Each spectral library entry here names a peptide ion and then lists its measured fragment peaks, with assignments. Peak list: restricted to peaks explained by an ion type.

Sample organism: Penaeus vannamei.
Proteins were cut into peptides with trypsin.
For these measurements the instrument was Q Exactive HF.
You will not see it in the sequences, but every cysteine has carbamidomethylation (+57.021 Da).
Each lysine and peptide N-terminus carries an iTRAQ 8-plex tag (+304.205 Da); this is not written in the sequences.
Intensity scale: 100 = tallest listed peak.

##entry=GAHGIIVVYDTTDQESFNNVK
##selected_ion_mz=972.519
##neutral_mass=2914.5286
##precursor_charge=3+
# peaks
427.26 100 = b6++; 476.80 75 = b7++; 451.32 70 = y1; 370.72 62 = b5++; 314.18 37 = b4++;
952.59 33 = b7; 740.43 31 = b5; 853.52 29 = b6; 526.33 29 = b8++; 1051.66 28 = b8;
1012.57 22 = y6; 778.47 19 = y4; 550.38 18 = y2; 627.35 17 = b4; 570.33 15 = b3;
664.43 14 = y3; 665.37 14 = b10++; 433.27 13 = b2; 925.54 12 = y5; 305.21 9 = intact tag;
1329.74 9 = b10; 1141.61 9 = y7; 136.08 9 = imm(Y); 823.94 8 = b13++; 712.44 8 = a5;
217.08 8 = int(DT); 1214.72 7 = b9; 362.23 6 = b1; 706.89 6 = b11-H2O++; 542.33 5 = a3;
285.67 5 = b3++; 244.09 5 = int(DQ); 258.11 5 = int(QE); 345.14 5 = int(TDQ); 715.90 4 = b11++;
1252.65 4 = y8-NH3; 279.10 4 = int(YD); 995.54 4 = y6-NH3; 380.15 4 = int(YDT); 110.07 4 = imm(H);
1384.71 4 = y9
END
Chance of being right: 0.99

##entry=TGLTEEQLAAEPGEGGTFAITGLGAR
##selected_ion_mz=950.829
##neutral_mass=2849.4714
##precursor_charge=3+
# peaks
1403.73 100 = y15; 1063.56 89 = b7; 702.37 46 = y15++; 806.45 43 = b5; 1120.61 36 = y12;
244.09 33 = int(GEG); 576.36 31 = b3; 284.12 28 = int(EPG); 574.33 27 = y6; 758.46 27 = y8;
226.08 26 = int(GEG-H2O); 175.12 26 = y1; 935.49 25 = b6; 102.06 25 = imm(E); 677.41 23 = b4;
1247.68 23 = b9; 905.52 21 = y9; 1447.76 21 = b11; 1176.64 20 = b8; 216.10 18 = int(GGT);
406.26 18 = b1; 687.42 18 = y7; 1318.72 17 = b10; 473.28 16 = y5; 303.18 15 = y3
END
Chance of being right: 0.99

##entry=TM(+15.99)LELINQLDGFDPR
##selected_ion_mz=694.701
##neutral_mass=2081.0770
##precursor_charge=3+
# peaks
272.17 100 = y2; 795.42 19 = b4; 908.50 15 = b5; 175.12 15 = y1; 553.29 9 = b2;
706.32 7 = y6; 591.29 7 = y5; 731.42 6 = b4-CH4SO; 255.14 5 = y2-NH3; 243.11 5 = int(NQ);
102.06 5 = imm(E); 819.40 5 = y7; 1021.59 4 = b6; 844.51 4 = b5-CH4SO; 1061.51 3 = y9;
243.13 3 = int(LE); 947.45 3 = y8; 101.07 3 = imm(Q); 406.26 2 = b1
END
Chance of being right: 0.99